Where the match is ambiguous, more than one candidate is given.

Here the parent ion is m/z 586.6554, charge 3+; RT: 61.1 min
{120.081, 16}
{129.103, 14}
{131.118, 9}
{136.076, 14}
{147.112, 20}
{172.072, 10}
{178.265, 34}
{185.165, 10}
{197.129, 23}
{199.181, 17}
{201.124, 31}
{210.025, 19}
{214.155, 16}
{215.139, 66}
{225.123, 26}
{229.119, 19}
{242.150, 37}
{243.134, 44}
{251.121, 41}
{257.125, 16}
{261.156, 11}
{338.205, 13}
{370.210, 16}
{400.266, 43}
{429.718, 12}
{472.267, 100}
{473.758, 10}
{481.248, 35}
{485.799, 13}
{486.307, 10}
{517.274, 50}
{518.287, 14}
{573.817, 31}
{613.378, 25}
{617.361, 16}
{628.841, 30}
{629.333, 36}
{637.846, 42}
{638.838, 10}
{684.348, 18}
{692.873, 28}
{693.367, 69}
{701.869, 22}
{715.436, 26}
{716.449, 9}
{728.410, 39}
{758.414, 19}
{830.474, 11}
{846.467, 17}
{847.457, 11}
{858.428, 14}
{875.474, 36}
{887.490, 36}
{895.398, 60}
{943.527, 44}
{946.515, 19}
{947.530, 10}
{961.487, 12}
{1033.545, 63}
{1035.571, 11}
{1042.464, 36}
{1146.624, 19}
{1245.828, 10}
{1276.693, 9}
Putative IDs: {"ELLQQISAFDNVPRK": "99%"}
Precursor error: -1.6 ppm; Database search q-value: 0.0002; Protein match: Cell growth-regulating nucleolar protein (Lyar, Q08288); Location: 96-110; Observed mass: 1756.944 Da
Peak labels: 120.081 = Imm-F, 129.103 = y1-H2O, 147.112 = y1, 197.129 = internal VP, 201.124 = internal IS, 214.155 = internal LQ-CO, 215.139 = a2, 225.123 = b2-H2O, 242.150 = internal LQ, 243.134 = b2, 257.125 = internal QQ, 338.205 = b3-H2O, 370.210 = internal LQQ, 400.266 = y3, 473.758 = y8^2, 517.274 = y9^2, 573.817 = y10^2, 613.378 = y5, 628.841 = y11-H2O^2, 629.333 = y11-NH3^2, 637.846 = y11^2, 692.873 = y12-H2O^2, 693.367 = y12-NH3^2, 701.869 = y12^2, 728.410 = y6, 758.414 = y13^2, 875.474 = y7, 946.515 = y8, 1033.545 = y9, 1146.624 = y10

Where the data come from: The sample is from Mus musculus. Proteins were subjected to digestion with trypsin. Fragmentation: HCD; instrument: Orbitrap Fusion Lumos.